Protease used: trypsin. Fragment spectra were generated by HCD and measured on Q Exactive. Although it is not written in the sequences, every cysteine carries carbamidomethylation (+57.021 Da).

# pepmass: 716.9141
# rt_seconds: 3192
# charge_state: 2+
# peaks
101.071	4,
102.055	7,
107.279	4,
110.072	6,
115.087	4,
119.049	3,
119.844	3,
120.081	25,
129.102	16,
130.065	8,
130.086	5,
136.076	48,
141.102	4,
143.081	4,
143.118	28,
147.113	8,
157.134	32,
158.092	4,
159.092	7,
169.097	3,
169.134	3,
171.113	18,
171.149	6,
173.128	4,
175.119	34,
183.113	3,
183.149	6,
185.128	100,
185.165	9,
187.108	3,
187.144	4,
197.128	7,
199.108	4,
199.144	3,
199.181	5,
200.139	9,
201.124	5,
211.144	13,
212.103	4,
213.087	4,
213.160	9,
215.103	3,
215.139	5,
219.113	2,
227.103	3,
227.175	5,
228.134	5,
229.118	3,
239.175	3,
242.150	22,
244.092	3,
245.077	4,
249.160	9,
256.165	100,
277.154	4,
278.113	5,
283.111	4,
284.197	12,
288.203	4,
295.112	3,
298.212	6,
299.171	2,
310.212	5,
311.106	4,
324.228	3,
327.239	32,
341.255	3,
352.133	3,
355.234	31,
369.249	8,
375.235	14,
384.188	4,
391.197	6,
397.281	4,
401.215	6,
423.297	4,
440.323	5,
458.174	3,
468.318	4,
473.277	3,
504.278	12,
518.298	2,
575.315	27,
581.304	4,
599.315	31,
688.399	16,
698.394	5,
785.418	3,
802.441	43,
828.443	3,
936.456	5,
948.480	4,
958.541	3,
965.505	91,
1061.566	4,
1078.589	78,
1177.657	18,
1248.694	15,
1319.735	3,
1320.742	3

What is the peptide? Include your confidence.
LAAVLYNLAESIR
Assignment confidence: high, 99%

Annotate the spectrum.
mz,ion
256.165,b3
185.128,b2
965.505,y8
1078.589,y9
136.076,immonium Y
802.441,y7
175.119,y1
157.134,a2
327.239,a4
355.234,b4
143.118,int(AV-CO)
575.315,y5
242.150,int(AAV)
171.113,int(AV)
1177.657,y10
688.399,y6
1248.694,y11
375.235,y3
504.278,y4
284.197,int(AVL)
213.160,int(VL)
185.165,int(VL-CO)
249.160,int(LY-CO)
200.139,int(NL-CO)
102.055,immonium E
391.197,int(LYN)
278.113,int(YN)
228.134,int(NL)
201.124,int(SI)
440.323,a5
173.128,int(SI-CO)
277.154,int(LY)
288.203,y2
115.087,int(AA-CO)
143.081,int(AA)
1061.566,y9-NH3
158.092,y1-NH3
948.480,y8-NH3
468.318,b5
785.418,y7-NH3
1320.742,y12+i
1319.735,y12
183.113,int(SI-H2O)
299.171,int(NLA)